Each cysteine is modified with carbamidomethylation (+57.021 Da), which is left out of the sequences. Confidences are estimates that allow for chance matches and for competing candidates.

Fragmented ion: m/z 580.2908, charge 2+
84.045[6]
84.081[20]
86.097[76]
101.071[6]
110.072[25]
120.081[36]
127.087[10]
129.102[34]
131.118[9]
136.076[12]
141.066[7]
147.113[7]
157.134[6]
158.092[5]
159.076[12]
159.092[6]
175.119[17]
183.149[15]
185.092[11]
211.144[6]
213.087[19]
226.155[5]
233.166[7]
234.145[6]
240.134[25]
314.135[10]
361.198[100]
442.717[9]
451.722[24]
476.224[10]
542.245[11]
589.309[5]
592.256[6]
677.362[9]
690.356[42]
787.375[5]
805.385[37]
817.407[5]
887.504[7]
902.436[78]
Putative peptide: ASVPDTIDWR, probability 99%
Modified residues: none | Formula: C51H78N14O17 | Theoretical neutral mass: 1158.5669 Da | Precursor mass error: +0.1 ppm | Matched intensity: 69% | Observed mass: 1158.567 Da | Order not fixed by the main ion series: A1-S2
Peak assignments: 86.097 is imm(L/I); 141.066 is b2-18; 158.092 is y1-17; 159.076 is b2; 159.092 is imm(W); 175.119 is y1; 185.092 is PD-28 internal; 213.087 is PD internal; 240.134 is b3-18; 314.135 is PDT internal; 361.198 is y2; 442.717 is y7-18^2; 451.722 is y7^2; 476.224 is y3; 542.245 is PDTID internal; 589.309 is y4; 690.356 is y5; 787.375 is y6-18; 805.385 is y6; 902.436 is y7

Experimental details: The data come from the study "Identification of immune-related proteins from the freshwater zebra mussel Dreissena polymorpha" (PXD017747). The sample comes from Dreissena polymorpha. Protease for the digest: trypsin. Instrument for these spectra: Q Exactive HF.